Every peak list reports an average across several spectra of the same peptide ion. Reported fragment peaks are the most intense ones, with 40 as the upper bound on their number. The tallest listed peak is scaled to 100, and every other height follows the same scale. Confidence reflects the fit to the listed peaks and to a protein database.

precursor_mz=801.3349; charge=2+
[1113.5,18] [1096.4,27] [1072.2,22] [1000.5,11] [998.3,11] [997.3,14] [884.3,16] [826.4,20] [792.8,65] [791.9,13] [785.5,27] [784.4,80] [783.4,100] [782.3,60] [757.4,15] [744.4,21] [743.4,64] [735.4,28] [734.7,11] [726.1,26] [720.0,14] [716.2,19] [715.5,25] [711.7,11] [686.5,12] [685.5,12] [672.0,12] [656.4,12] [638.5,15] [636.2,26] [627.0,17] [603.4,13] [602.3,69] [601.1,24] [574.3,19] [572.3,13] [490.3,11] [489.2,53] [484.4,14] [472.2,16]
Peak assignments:
mz,ion
489.2,y4
602.3,y5 +I
715.5,y6 +I
601.1,y10++
1000.5,b8
1113.5,b9 +I
472.2,y4-NH3
826.4,y7-H2O
1096.4,b9-NH3
490.3,y4 13C
603.4,y5 13C
Candidate sequences: {"M[Oxidation]S[Phospho]SQNNEIINNNK": "low, 55%", "M[Oxidation]SS[Phospho]QNNEIINNNK": "very low, 30%"}

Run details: Material from Plasmodium falciparum was analysed. Method used for fragmentation: CID. Fragment m/z values are accurate only to about 0.5.